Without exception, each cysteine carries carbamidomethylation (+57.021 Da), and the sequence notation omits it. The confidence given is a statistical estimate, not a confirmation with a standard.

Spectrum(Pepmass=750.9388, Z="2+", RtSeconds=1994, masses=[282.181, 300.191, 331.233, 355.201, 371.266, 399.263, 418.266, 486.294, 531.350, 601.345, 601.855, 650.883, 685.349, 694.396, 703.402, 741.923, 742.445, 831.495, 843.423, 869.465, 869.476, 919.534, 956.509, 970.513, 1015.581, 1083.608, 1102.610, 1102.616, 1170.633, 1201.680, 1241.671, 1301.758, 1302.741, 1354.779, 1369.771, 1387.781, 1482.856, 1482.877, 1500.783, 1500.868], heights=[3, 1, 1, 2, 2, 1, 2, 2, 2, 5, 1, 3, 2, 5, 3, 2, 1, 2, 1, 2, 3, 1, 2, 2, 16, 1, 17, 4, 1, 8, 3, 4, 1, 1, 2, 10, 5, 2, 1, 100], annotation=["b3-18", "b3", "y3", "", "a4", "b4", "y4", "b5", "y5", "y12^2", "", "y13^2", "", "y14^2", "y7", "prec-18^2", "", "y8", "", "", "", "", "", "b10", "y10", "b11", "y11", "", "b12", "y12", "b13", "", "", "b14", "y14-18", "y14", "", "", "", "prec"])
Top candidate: ISVVSPSKGDLSALK
How sure: firm, 99%
Mods: none | Molecular formula: C66H117N17O22 | Matched intensity: 86% | Bonds covered: 12 of 14 | From protein: Uncharacterized protein (D1632_04670, A0A3M7LD73) | Residues: 78-92 | Organism: Chryseobacterium nematophagum | Observed mass: 1499.863 Da | Order not fixed by the main ion series: P6-S7, G9-D10

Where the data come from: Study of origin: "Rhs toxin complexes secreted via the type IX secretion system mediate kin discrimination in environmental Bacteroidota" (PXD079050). Organism: Chryseobacterium nematophagum. Recorded for this sample: material: culture supernatant (secreted proteins); time: overnight culture; extract: TCA precipitation. Cleaved with trypsin. MS/MS acquired on timsTOF HT.